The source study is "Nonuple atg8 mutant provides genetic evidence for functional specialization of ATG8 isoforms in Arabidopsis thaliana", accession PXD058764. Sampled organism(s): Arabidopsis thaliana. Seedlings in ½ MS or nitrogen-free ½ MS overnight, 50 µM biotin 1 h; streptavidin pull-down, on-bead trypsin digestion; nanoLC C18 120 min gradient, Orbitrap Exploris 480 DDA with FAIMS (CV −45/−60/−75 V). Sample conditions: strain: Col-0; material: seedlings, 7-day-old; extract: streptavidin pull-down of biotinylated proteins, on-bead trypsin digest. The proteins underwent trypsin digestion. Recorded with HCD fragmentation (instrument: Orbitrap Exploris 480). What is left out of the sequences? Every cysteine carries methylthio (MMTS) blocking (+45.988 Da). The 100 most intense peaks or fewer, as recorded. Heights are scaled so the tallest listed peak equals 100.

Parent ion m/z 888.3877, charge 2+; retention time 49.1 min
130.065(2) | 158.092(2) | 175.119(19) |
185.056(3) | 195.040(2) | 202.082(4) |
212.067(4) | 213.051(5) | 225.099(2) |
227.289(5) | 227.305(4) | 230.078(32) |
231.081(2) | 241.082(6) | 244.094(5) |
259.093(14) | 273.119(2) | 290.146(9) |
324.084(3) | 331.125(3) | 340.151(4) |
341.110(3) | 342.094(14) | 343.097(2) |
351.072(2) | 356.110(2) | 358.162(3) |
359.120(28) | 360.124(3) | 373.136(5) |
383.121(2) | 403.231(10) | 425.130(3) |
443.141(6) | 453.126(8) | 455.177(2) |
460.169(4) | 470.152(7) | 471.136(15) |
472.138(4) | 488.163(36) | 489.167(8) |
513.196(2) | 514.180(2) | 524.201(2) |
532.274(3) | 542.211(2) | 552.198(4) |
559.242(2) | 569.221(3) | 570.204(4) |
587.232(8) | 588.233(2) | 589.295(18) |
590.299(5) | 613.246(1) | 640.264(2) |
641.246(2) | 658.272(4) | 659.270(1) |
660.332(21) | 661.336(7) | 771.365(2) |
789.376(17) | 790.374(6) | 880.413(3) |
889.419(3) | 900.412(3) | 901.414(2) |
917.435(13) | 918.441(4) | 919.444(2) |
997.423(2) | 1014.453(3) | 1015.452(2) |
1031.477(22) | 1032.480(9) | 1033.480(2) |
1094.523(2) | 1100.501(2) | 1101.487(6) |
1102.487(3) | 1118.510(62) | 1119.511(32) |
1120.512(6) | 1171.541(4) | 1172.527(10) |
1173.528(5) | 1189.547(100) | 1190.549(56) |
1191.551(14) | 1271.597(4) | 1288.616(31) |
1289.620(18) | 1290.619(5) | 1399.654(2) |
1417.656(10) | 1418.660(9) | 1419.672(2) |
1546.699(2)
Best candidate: DNEEVASNQEAGEIDR
How sure: 0.99
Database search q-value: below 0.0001 | Source protein: Probable disease resistance protein At5g45490 (At5g45490, Q9FHI7) | Location: 165-180 | Protein's organism: Arabidopsis thaliana | Measured neutral mass: 1774.761 Da | Order not shown by the fragments: D1-N2
Ion assignments: 158.092 (y1-17), 175.119 (y1), 202.082 (a2), 212.067 (b2-18), 213.051 (b2-17), 230.078 (b2), 231.081 (b2 M+1), 241.082 (int(EE-18)), 244.094 (int(NE)), 259.093 (int(EE)), 273.119 (y2-17), 290.146 (y2), 331.125 (a3), 340.151 (int(EEV-18)), 341.110 (b3-18), 342.094 (b3-17), 343.097 (b3-17 M+1), 358.162 (int(EEV)), 359.120 (b3), 360.124 (b3 M+1), 373.136 (int(NEE)), 403.231 (y3), 460.169 (a4), 470.152 (b4-18), 471.136 (b4-17), 472.138 (b4-17 M+1), 488.163 (b4), 489.167 (b4 M+1), 532.274 (y4), 569.221 (b5-18), 570.204 (b5-17), 587.232 (b5), 588.233 (b5 M+1), 589.295 (y5), 590.299 (y5 M+1), 640.264 (b6-18), 641.246 (b6-17), 658.272 (b6), 659.270 (b6 M+1), 660.332 (y6), 661.336 (y6 M+1), 771.365 (y7-18), 789.376 (y7), 790.374 (y7 M+1), 900.412 (y8-17), 901.414 (y8-17 M+1), 917.435 (y8), 918.441 (y8 M+1), 919.444 (y8 M+2), 1014.453 (y9-17), 1015.452 (y9-17 M+1), 1031.477 (y9), 1032.480 (y9 M+1), 1033.480 (y9 M+2), 1100.501 (y10-18), 1101.487 (y10-17), 1102.487 (y10-17 M+1), 1118.510 (y10), 1119.511 (y10 M+1), 1120.512 (y10 M+2), 1171.541 (y11-18), 1172.527 (y11-17), 1173.528 (y11-17 M+1), 1189.547 (y11), 1190.549 (y11 M+1), 1191.551 (y11 M+2), 1271.597 (y12-17), 1288.616 (y12), 1289.620 (y12 M+1), 1290.619 (y12 M+2), 1399.654 (y13-18), 1417.656 (y13), 1418.660 (y13 M+1), 1419.672 (y13 M+2), 1546.699 (y14)